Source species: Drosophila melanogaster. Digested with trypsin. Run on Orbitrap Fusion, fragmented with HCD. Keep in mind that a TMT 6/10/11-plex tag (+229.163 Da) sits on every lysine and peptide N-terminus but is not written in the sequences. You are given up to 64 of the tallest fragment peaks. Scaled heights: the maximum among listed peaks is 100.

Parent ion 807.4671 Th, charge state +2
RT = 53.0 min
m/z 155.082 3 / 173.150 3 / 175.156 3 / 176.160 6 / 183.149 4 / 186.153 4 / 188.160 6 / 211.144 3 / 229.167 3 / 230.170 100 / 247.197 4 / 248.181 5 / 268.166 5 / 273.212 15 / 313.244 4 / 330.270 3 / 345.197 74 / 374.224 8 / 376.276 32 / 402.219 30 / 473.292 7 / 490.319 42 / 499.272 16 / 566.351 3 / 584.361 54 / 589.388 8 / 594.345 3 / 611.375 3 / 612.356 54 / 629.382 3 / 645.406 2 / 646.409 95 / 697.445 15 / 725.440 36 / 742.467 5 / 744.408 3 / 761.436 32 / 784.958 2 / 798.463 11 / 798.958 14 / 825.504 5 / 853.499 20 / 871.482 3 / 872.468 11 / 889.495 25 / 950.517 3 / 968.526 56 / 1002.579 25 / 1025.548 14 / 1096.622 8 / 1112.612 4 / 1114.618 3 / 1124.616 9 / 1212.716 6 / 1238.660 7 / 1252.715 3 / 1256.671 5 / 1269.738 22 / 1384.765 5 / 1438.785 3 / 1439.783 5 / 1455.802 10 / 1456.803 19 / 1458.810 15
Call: DGPILQDGVNK (0.99)
Modifications: only the fixed ones
Precursor error: +0.4 ppm
Explained intensity: 86%
Bond coverage: 10 of 10
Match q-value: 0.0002
From protein: Succinate dehydrogenase [ubiquinone] flavoprotein subunit, mitochondrial (SdhA, Q94523)
Species: Drosophila melanogaster
Measured neutral mass: 1612.920 Da
Interpreted peaks: 155.082 int GP, 183.149 int PI-CO, 211.144 int PI, 230.170 tag ion, 268.166 int GPI, 345.197 b1, 374.224 a2, 376.276 y1, 402.219 b2, 473.292 y2-NH3, 490.319 y2, 499.272 b3, 584.361 a4, 589.388 y3, 594.345 b4-H2O, 612.356 b4, 629.382 y4-NH3, 646.409 y4, 697.445 a5, 725.440 b5, 744.408 y5-NH3, 761.436 y5, 798.463 precursor-H2O^2, 798.958 precursor-NH3^2, 825.504 a6, 853.499 b6, 871.482 y6-H2O, 872.468 y6-NH3, 889.495 y6, 950.517 b7-H2O, 968.526 b7, 1002.579 y7, 1025.548 b8, 1096.622 a9, 1124.616 b9, 1212.716 y9, 1238.660 b10, 1252.715 y10-NH3, 1269.738 y10